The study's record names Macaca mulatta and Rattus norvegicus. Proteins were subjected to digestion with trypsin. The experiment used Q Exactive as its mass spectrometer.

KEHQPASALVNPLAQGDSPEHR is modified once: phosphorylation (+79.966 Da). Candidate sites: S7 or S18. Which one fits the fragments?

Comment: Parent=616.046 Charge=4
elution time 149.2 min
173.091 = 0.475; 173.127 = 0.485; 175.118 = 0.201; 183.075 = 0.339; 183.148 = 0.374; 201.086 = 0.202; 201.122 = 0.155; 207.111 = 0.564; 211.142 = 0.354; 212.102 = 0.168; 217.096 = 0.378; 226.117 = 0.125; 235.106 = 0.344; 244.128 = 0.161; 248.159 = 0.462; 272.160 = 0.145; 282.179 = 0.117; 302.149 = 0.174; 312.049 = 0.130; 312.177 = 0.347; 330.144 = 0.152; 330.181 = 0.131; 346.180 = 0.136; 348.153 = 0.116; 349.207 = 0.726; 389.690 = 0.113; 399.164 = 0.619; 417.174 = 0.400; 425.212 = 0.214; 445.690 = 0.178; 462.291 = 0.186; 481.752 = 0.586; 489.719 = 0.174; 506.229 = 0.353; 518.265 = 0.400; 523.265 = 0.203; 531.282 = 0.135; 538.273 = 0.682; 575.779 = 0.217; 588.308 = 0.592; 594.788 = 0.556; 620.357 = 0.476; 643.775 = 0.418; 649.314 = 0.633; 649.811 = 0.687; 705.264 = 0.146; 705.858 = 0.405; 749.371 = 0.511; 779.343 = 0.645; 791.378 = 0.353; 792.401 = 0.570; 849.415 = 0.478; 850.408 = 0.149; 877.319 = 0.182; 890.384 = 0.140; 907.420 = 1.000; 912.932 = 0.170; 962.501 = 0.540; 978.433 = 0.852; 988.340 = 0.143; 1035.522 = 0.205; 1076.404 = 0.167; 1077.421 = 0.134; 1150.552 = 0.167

The location is S18: KEHQPASALVNPLAQGDS[Phospho]PEHR. What is seen for b9²⁺ at 481.752, b11²⁺ at 588.308 and b9 at 962.501 fits S18 and does not fit S7.

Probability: 0.99
Explained peaks: y1 at 175.12, internal-SAL at 272.16, internal-PLA at 282.18, b5-NH3²⁺ at 302.15, y2 at 312.18, b6²⁺ at 346.18, b7²⁺ at 389.69, b8²⁺ at 425.21, b9²⁺ at 481.75, y9-H3PO4²⁺ at 489.72, b4-NH3 at 506.23, b4 at 523.27, b10²⁺ at 531.28, y4 at 538.27, b11²⁺ at 588.31, y11-H3PO4²⁺ at 594.79, y11²⁺ at 643.78, y5 at 705.26, y7-H3PO4 at 779.34, b8 at 849.42, y7 at 877.32, y17-NH3²⁺ at 912.93, b9 at 962.50, y9-H3PO4 at 978.43, y8-NH3 at 988.34, y9 at 1076.40
Likely also present: EAFSLFDKDGDGTITTK, 3+, precursor 615.64. Ions: b2 at 201.09, y2 at 248.16, b3 at 348.15, y3 at 349.21, y4 at 462.29, y6 at 620.36, y8 at 792.40, y10 at 1035.52, y11 at 1150.55